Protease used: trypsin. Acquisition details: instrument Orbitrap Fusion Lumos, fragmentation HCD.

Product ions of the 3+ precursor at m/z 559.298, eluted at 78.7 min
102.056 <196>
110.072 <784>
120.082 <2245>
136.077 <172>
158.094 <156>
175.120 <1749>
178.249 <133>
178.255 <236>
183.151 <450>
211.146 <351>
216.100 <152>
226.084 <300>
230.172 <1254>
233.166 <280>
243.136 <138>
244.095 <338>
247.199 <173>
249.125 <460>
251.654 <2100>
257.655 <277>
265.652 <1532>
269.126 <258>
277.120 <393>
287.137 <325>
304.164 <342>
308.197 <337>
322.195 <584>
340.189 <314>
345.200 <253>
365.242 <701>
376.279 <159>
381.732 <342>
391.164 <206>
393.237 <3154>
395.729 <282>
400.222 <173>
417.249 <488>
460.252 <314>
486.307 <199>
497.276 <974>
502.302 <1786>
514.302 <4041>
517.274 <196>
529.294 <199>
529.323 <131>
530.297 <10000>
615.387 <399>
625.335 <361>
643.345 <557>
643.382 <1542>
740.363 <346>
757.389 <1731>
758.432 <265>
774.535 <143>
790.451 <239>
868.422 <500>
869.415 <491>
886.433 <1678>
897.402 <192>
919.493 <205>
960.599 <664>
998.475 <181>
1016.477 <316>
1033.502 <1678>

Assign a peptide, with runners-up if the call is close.
1. [TMT6plex]-YHIFENEPLER: 99%

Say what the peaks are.
530.297 is b2, 514.302 is y4, 393.237 is b1, 120.082 is imm(F), 502.302 is a2, 175.120 is y1, 757.389 is y6, 886.433 is y7, 1033.502 is y8, 643.382 is b3, 265.652 is b2^2, 230.172 is tag ion, 497.276 is y4-NH3, 110.072 is imm(H), 365.242 is a1, 322.195 is b3^2, 643.345 is y5, 868.422 is y7-H2O, 869.415 is y7-NH3, 417.249 is y3, 249.125 is int(FE-CO), 183.151 is int(PL-CO), 615.387 is a3, 277.120 is int(FE), 625.335 is y5-H2O, 211.146 is int(PL), 740.363 is y6-NH3, 304.164 is y2, 244.095 is int(EN), 287.137 is y2-NH3, 1016.477 is y8-NH3, 340.189 is int(EPL), 460.252 is b5^2, 226.084 is int(EN-H2O), 395.729 is b4^2, 257.655 is y4^2, 790.451 is b4, 391.164 is int(FEN), 919.493 is b5, 517.274 is b6^2, 102.056 is imm(E), 400.222 is y3-NH3, 136.077 is imm(Y), 158.094 is y1-NH3, 216.100 is int(EN-CO), 243.136 is int(LE)

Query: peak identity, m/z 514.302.
You are looking at y4 at m/z 514.302, which corresponds to the last 4 residues (PLER), charge 1+.